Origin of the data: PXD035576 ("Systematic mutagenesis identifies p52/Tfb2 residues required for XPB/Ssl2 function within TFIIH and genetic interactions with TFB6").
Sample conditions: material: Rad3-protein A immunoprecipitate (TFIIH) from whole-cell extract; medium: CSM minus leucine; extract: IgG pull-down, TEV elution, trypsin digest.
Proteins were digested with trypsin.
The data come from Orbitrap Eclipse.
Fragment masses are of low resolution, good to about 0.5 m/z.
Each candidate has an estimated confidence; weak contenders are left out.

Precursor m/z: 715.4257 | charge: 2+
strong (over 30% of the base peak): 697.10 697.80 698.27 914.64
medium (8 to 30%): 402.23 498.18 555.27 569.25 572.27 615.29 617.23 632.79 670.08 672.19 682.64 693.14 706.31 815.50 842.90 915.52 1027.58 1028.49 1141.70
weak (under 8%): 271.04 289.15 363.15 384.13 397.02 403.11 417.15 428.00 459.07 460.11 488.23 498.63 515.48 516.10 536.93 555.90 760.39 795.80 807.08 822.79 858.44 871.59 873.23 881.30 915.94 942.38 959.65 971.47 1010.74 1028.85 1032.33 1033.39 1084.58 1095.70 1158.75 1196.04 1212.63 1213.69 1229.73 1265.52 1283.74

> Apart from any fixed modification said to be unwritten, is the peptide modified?
None to report.

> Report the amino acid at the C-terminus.
It is lysine (K).

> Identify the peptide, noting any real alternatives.
#1 TVAMLVSNVLLAAK (0.99)

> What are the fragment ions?
y3 = 289.15; y4 = 402.23; a5 = 488.23; b5-18 = 498.18; y5 = 515.48; b6 = 615.29; parent-18^2+ = 706.31; y8 = 815.50; y9 = 914.64; b9 = 915.52; y10 = 1027.58; b10 = 1028.49; b11 = 1141.70; y11 = 1158.75; y12 = 1229.73; b13 = 1283.74

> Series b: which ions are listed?
b6, b9, b10, b11 and b13.

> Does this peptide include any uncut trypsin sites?
Zero missed sites.

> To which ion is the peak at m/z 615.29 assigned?
It is b6 at m/z 615.29: the first 6 residues (TVAMLV), charge 1+.

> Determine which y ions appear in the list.
y3, y4, y5, y8, y9, y10, y11 and y12.